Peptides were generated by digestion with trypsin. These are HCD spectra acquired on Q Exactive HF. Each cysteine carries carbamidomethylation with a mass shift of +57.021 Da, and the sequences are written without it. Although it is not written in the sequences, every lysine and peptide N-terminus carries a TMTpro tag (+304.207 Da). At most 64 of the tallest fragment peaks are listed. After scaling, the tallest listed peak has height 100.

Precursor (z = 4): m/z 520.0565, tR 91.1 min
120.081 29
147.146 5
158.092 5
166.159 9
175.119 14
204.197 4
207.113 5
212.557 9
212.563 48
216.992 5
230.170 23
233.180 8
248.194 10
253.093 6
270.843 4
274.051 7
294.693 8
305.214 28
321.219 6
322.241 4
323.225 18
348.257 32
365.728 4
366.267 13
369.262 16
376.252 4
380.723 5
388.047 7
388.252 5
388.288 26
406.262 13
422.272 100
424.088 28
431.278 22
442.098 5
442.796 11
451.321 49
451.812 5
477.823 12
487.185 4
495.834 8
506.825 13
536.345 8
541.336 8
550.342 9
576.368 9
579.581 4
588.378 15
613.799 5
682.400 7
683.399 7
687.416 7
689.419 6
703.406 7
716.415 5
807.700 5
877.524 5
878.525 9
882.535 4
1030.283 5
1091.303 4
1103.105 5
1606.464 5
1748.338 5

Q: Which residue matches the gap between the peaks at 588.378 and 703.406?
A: The gap equals 115.028 and corresponds to aspartate (D), which has a residue mass of 115.027.

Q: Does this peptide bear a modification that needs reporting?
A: Negative.

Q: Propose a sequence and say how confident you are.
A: KFQSFQDHK (prob. 99%)

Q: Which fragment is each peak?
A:
120.08	imm. F
294.69	y2^2+
305.21	cleaved tag
369.26	b1^2+
442.80	b2^2+
451.32	y1
506.83	b3^2+
541.34	b4-H2O^2+
550.34	b4^2+
588.38	y2
703.41	y3

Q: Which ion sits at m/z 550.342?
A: Assignment for m/z 550.342: b4^2+, i.e. the first 4 residues (KFQS), charge 2+.

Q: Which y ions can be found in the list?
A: y1, y2 and y3.

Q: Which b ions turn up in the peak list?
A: b1, b2, b3 and b4.

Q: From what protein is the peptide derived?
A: Protein FRG1 (Frg1, P97376), residues 212 to 220.